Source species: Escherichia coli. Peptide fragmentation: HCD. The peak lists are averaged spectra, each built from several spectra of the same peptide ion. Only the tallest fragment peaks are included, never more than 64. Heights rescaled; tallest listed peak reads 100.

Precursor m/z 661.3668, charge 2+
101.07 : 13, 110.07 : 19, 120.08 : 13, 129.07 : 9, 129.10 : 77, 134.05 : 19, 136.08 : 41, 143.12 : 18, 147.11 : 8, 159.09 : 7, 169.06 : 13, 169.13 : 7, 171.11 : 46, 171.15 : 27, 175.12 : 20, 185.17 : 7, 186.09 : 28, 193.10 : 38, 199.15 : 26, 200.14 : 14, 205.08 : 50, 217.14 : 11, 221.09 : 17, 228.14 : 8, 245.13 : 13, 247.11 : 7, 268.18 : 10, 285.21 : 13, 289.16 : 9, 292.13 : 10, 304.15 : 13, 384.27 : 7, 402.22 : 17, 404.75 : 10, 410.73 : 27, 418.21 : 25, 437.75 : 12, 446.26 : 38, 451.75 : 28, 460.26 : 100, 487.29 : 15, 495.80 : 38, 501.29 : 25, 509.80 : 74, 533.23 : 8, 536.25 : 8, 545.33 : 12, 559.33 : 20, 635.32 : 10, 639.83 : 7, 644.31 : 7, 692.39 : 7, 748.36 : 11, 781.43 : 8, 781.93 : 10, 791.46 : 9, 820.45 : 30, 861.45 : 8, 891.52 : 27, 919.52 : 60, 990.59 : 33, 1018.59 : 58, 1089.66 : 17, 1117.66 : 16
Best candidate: KRPFYQVVVAD (0.99)
Elemental formula: C62H96N16O16 | Calculated mass: 1320.7190 Da | Explained intensity: 65% | Bonds covered: 7 of 10 | Source protein: Small ribosomal subunit protein bS16 (rpsP, P0A7T3) | Protein's organism: Escherichia coli | Order not fixed by the main ion series: K1-R2, P3-Y5
What each peak is: 134.05 is y1; 205.08 is y2; 304.15 is y3; 285.21 is b2; 692.39 is b5; 820.45 is b6; 410.73 is b6²⁺; 919.52 is b7; 460.26 is b7²⁺; 1018.59 is b8; 509.80 is b8²⁺; 1117.66 is b9; 559.33 is b9²⁺; 268.18 is b2-NH3; 402.22 is b6-NH3²⁺; 451.75 is b7-NH3²⁺; 501.29 is b8-NH3²⁺; 891.52 is a7; 990.59 is a8; 1089.66 is a9; 143.12 is internal VA-CO; 171.11 is internal VA; 171.15 is internal VV-CO; 199.15 is internal VV; 200.14 is internal QV-CO; 217.14 is internal PF-CO; 228.14 is internal QV; 245.13 is internal PF; 292.13 is internal YQ; 536.25 is internal PFYQ; 635.32 is internal PFYQV; 101.07 is immonium Q; 120.08 is immonium F; 136.08 is immonium Y